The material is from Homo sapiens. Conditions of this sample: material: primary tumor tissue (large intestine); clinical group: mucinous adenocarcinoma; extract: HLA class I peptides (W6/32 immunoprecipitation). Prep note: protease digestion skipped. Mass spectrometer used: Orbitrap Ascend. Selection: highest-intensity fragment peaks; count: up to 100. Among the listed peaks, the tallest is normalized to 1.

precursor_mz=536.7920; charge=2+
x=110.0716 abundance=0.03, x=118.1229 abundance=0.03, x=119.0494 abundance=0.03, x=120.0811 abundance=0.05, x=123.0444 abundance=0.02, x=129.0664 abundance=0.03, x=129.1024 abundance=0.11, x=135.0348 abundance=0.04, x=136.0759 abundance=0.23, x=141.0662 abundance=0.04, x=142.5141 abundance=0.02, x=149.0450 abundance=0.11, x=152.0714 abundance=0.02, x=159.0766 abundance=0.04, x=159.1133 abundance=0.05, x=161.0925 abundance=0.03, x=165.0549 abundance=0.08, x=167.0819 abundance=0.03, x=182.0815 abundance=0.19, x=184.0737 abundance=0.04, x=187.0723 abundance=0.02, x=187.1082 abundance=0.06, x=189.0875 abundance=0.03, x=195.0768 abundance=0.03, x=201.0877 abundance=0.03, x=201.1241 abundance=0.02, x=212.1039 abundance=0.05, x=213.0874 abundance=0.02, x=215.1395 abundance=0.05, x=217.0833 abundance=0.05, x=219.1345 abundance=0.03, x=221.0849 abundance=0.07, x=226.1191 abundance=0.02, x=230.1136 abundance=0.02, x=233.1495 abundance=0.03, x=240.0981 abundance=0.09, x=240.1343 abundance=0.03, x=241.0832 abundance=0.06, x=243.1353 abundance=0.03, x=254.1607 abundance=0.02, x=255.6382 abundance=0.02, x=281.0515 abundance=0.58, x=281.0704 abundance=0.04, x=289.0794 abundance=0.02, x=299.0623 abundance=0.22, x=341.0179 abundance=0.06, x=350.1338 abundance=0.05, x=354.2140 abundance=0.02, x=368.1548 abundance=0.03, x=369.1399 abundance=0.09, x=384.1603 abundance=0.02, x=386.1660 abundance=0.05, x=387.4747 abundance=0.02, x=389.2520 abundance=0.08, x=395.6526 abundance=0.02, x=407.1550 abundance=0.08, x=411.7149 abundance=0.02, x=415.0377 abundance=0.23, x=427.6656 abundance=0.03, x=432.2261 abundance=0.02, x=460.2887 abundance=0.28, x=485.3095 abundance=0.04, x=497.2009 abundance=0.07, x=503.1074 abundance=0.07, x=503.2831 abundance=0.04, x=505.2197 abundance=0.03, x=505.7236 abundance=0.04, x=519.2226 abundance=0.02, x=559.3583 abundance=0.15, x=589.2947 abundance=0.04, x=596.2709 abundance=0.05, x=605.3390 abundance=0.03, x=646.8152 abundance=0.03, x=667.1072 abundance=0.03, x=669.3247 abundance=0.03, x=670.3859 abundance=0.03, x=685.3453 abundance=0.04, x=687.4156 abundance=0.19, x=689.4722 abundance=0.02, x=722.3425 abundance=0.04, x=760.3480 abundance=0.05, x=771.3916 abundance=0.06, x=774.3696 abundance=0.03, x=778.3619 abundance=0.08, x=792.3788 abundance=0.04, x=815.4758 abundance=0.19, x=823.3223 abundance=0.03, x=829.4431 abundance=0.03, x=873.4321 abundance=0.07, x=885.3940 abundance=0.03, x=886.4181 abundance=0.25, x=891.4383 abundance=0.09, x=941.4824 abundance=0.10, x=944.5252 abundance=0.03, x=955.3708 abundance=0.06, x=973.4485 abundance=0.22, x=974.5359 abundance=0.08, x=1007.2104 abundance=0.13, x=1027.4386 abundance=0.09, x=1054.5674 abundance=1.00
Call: QEQQVARTI
Assignment confidence: firm, 99%
PTMs: none | Molecular formula: C44H77N15O16 | Precursor mass error: +2.0 ppm | Matched intensity: 21% | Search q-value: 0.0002 | Protein: Trinucleotide repeat-containing gene 6C protein (TNRC6C, Q9HCJ0) | Location: 1391-1399 | Species: Homo sapiens | Order taken from the database: none
Fragment assignments: 215.1395 is y(2)-H2O | 230.1136 is a(2) | 233.1495 is y(2) | 240.0981 is b(2)-H2O | 241.0832 is b(2)-NH3 | 368.1548 is b(3)-H2O | 369.1399 is b(3)-NH3 | 386.1660 is b(3) | 389.2520 is y(3) | 411.7149 is b(7)-H2O++ | 460.2887 is y(4) | 497.2009 is b(4)-NH3 | 559.3583 is y(5) | 596.2709 is b(5)-NH3 | 670.3859 is y(6)-NH3 | 687.4156 is y(6) | 815.4758 is y(7) | 941.4824 is b(8) | 944.5252 is y(8)